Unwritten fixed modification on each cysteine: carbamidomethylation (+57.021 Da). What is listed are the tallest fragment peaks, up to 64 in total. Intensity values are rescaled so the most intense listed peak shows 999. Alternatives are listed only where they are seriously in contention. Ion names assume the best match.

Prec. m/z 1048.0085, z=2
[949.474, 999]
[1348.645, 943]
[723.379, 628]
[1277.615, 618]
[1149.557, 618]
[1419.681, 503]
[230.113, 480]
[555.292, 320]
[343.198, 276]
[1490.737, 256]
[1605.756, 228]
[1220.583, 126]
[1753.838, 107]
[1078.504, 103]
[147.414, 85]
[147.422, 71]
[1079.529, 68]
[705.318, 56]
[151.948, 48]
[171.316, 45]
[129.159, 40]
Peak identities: 555.292 [y5]; 723.379 [y7 +PA]; 949.474 [y9 +PE]; 1078.504 [y10 +E]; 1149.557 [y11 +A]; 1220.583 [y12 +A]; 1277.615 [y13 +G]; 1348.645 [y14 +A]; 1419.681 [y15 +A]; 1490.737 [y16 +A]; 1605.756 [y17 +D]; 230.113 [b2 +TQ]; 343.198 [b3 +L]
Top hit: TQLFDAAAGAAEPEPAPGPER
Match confidence: 99%
PTMs: none
Chemical formula: C91H139N25O32
Calculated mass: 2094.0018 Da
Mass error: +0.3 ppm
Intensity explained: 92%
Cleavages seen: 13 of 20
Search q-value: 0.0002
From protein: Chromatin-remodeling ATPase INO80 (LOC113499600, A0A7E5W5J5)
Protein positions: 447-467
Observed mass: 2094.002 Da

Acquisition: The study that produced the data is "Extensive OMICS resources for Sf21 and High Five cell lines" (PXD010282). The study's record names Spodoptera frugiperda and Trichoplusia ni. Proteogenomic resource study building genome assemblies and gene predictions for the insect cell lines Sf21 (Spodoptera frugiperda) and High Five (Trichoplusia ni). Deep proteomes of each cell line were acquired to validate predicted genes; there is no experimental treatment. Enzyme: trypsin. Fragments with a clear isotope pattern were recalculated as singly charged ions.